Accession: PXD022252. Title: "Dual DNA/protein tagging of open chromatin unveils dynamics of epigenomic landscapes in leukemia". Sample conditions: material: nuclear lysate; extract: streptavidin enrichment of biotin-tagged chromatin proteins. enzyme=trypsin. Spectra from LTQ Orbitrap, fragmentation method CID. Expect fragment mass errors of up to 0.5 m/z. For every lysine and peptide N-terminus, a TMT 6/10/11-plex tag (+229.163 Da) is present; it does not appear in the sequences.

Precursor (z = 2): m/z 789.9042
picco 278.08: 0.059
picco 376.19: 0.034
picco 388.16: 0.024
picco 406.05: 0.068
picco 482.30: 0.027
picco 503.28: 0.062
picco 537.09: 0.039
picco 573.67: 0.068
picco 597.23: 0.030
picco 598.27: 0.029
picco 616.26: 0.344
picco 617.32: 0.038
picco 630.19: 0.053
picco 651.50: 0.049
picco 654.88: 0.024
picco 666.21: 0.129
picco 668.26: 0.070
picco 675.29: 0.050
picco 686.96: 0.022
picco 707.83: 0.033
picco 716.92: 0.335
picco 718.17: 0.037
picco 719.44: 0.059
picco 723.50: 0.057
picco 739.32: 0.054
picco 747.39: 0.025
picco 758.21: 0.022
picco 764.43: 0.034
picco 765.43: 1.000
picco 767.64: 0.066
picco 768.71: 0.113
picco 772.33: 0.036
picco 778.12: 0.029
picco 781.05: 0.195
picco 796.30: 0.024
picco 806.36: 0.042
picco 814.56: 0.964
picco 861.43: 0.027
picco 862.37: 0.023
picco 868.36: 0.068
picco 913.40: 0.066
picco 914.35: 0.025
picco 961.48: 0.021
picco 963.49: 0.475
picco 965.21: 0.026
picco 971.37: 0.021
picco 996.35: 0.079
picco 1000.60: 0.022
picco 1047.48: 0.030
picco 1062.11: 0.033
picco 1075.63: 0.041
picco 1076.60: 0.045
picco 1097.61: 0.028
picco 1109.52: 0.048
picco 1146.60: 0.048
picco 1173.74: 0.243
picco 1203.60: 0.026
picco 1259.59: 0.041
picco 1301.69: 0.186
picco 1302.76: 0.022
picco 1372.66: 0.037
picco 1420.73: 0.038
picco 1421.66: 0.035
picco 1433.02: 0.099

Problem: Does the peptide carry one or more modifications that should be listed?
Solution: No, none.

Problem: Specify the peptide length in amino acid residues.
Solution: It contains 12 residues.

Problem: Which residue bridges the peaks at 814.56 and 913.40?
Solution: The residue mass of valine (V) is 99.07, which matches the gap of 98.84.

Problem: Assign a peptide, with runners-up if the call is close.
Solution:
1. SGYEVPTPIQMQ - very high, 99%

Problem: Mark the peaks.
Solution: 765.43 -> b5 | 814.56 -> y7 | 963.49 -> b7 | 616.26 -> y5 | 1173.74 -> b9 | 781.05 -> prec-18(2+) | 1301.69 -> b10 | 666.21 -> b4 | 1433.02 -> b11 | 406.05 -> y3 | 913.40 -> y8 | 278.08 -> y2 | 617.32 -> y5+i | 747.39 -> b5-18 | 914.35 -> y8+i | 388.16 -> y3-18 | 796.30 -> y7-18 | 1302.76 -> b10+i

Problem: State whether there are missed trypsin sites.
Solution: No missed sites.